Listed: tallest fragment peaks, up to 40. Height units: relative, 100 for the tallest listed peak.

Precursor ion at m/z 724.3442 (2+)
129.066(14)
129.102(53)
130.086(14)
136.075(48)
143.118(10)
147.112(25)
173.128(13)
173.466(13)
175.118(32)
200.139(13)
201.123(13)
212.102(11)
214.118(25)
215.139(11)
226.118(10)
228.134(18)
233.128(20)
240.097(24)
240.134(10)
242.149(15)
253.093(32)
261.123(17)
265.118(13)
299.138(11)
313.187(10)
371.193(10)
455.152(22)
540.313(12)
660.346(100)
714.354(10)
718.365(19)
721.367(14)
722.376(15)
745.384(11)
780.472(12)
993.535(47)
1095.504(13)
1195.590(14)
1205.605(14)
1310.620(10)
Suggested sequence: HDSDPVTGYTISR (probable)
PTMs: none; Calculated mass: 1446.6739 Da; Matched intensity: 26%; Backbone bonds with an ion: 4 of 12; Neutral mass: 1446.674 Da
Fragment assignments:
| m/z | ion |
|---|---|
| 136.075 | imm(Y) |
| 175.118 | y1 |
| 253.093 | b2 |
| 455.152 | b4 |
| 993.535 | y9 |
| 1195.590 | y11 |
| 1310.620 | y12 |

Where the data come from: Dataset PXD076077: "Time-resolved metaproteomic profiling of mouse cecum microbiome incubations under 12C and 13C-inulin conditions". The digestion used trypsin. The instrument in this experiment was Orbitrap Fusion; ions were fragmented by HCD.